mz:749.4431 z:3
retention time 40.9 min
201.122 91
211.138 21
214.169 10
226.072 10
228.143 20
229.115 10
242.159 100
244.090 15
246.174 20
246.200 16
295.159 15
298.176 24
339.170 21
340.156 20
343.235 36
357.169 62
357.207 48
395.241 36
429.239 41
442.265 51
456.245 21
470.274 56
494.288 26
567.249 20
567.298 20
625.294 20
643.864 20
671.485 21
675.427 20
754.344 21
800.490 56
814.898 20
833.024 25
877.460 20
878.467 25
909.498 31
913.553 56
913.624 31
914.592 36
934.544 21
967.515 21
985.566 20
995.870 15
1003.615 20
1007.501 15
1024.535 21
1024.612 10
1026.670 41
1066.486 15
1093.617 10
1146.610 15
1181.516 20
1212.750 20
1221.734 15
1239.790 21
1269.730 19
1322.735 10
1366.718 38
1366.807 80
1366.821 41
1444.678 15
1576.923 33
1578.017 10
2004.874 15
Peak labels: b2 242.159, y2 246.174, internal ISP 298.176, b3-H2O 339.170, b3-NH3 340.156, y3 343.235, b3 357.169, internal DIIS 429.239, a4 442.265, b4 470.274, y7 800.490, y8 913.553, y9 1026.670, y10 1212.750, y11 1269.730, y12 1366.807, y14 1576.923
Best candidate: IQDIISPLPGWIIESLKPVK
Conf.: high, 99%
Chemical formula: C107H176N24O28
Mass error: -0.5 ppm
Matched intensity: 41%
Bonds covered: 12 of 19
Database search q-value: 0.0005
Organism: Corchorus olitorius
Precursor neutral mass: 2245.307 Da

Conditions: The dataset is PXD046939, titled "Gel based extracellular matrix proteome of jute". Origin (species): Corchorus olitorius. The study builds a reference extracellular matrix (cell wall) proteome of jute seedlings, the stem-rot-susceptible cultivar O-4. The ECM fraction was purified by mechanical disruption and CaCl2 extraction, checked for purity against crude extract and supernatants on 1-D gels, and gel bands of the enriched fraction were identified by LC-MS/MS in three biological replicates. Sample conditions: strain: O-4; material: seedling. Digestion was done with trypsin. Run on TripleTOF 6600.